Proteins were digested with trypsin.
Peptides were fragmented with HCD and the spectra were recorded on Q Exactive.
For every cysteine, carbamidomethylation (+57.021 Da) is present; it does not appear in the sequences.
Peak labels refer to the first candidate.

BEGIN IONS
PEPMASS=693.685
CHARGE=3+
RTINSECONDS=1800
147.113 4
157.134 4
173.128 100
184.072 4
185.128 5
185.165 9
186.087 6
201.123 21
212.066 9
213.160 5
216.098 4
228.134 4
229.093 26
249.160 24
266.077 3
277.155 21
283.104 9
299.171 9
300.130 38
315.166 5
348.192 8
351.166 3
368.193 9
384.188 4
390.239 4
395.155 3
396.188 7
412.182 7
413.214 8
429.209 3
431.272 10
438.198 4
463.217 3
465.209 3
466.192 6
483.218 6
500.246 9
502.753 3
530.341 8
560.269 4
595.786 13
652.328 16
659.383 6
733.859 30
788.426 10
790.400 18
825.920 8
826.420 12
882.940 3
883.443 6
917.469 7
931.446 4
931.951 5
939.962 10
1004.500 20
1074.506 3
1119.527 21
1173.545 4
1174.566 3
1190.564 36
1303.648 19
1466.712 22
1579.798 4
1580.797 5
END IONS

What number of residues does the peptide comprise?
18 residues.

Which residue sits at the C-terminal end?
K = lysine.

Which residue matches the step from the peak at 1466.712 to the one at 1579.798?
Spacing 113.086 -> leucine or isoleucine (L/I), residue mass 113.084.

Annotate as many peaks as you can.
{"147.113": "y1 +K", "431.272": "y3 +RQ", "530.341": "y4 +V", "659.383": "y5 +E", "788.426": "y6 +E", "917.469": "y7 +E", "1004.500": "y8 +S", "502.753": "y8^2+", "1119.527": "y9 +D", "560.269": "y9^2+", "1190.564": "y10 +A", "595.786": "y10^2+", "1303.648": "y11 +L", "652.328": "y11^2+", "1466.712": "y12 +Y", "733.859": "y12^2+", "1579.798": "y13 +I", "790.400": "y13^2+", "825.920": "y14^2+ +A", "882.940": "y15^2+ +N", "939.962": "y16^2+ +N", "201.123": "b2 +SL", "315.166": "b3 +N", "429.209": "b4 +N", "500.246": "b5 +A", "1173.545": "y10-NH3", "931.446": "y16-NH3^2+", "412.182": "b4-NH3", "483.218": "b5-NH3", "173.128": "a2", "157.134": "int(AI-CO)", "185.128": "int(AI)", "186.087": "int(NA)", "228.134": "int(LN)", "229.093": "int(NN)", "249.160": "int(IY-CO)", "277.155": "int(IY)", "299.171": "int(NAI)", "300.130": "int(NNA)", "348.192": "int(AIY)", "390.239": "int(IYL)", "413.214": "int(LNNA)", "463.217": "int(YLAD)", "826.420": "y14^2+ 13C", "883.443": "y15^2+ 13C", "931.951": "y16-NH3^2+ 13C", "1580.797": "y13 13C"}

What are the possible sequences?
SLNNAIYLADSEEEVRQK (99%)